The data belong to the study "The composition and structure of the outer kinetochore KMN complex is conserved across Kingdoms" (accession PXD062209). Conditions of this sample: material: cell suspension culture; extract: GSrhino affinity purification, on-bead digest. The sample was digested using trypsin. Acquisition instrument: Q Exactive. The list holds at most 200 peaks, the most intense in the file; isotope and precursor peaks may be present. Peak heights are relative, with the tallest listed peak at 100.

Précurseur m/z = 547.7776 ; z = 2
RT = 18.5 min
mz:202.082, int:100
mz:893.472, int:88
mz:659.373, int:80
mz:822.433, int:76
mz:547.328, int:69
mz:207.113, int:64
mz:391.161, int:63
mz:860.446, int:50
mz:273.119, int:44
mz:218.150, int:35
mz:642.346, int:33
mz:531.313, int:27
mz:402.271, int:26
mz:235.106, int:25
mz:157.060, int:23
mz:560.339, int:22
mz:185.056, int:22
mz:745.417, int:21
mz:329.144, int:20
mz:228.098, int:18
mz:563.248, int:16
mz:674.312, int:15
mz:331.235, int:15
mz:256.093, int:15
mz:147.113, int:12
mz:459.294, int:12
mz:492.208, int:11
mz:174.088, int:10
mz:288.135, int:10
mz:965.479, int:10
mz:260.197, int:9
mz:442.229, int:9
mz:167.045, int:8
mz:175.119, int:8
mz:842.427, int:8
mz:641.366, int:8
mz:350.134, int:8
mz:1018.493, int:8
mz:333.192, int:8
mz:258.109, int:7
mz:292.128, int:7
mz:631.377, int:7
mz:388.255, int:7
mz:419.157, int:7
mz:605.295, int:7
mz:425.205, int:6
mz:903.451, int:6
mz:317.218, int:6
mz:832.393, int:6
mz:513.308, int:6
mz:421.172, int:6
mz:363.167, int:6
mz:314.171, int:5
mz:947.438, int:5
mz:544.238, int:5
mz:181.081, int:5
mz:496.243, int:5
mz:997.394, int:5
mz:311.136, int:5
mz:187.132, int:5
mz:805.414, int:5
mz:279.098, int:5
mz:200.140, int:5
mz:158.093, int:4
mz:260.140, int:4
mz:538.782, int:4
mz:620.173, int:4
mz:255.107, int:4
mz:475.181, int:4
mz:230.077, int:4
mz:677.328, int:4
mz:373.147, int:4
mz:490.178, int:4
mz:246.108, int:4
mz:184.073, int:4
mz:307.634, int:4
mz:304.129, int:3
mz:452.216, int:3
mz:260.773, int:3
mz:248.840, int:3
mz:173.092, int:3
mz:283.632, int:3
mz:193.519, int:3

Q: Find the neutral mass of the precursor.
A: The neutral mass is 1093.541 Da, from (m/z − 1.00728) × 2.

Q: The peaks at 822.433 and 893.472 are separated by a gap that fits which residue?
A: The interval measures 71.039 and matches alanine (A), residue mass 71.037.

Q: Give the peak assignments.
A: 147.113 y1, 174.088 a2, 184.073 b2-H2O, 185.056 b2-NH3, 200.140 y2-H2O, 202.082 b2, 207.113 internal AY-CO, 218.150 y2, 235.106 internal AY, 255.107 b3-H2O, 256.093 b3-NH3, 258.109 internal QE, 273.119 b3, 292.128 internal YQ, 311.136 internal QEA-H2O, 314.171 internal EAI, 329.144 internal QEA, 331.235 y3, 363.167 internal AYQ, 402.271 y4, 419.157 b4-NH3, 421.172 internal YQE, 442.229 internal QEAI, 492.208 internal AYQE, 513.308 y5-H2O, 531.313 y5, 641.366 y6-H2O, 642.346 y6-NH3, 659.373 y6, 805.414 y7-NH3, 822.433 y7, 893.472 y8

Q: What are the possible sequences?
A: SNAYQEAIAK - very strong, 99%

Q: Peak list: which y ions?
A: y1, y2, y3, y4, y5, y6, y7 and y8.

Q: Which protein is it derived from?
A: SART-1 family protein DOT2 (DOT2, Q9LFE0), residues 450 to 459; it is shared, with other genes numbering 1.

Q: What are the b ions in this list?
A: b2 and b3.

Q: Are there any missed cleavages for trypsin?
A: Missed sites: 0.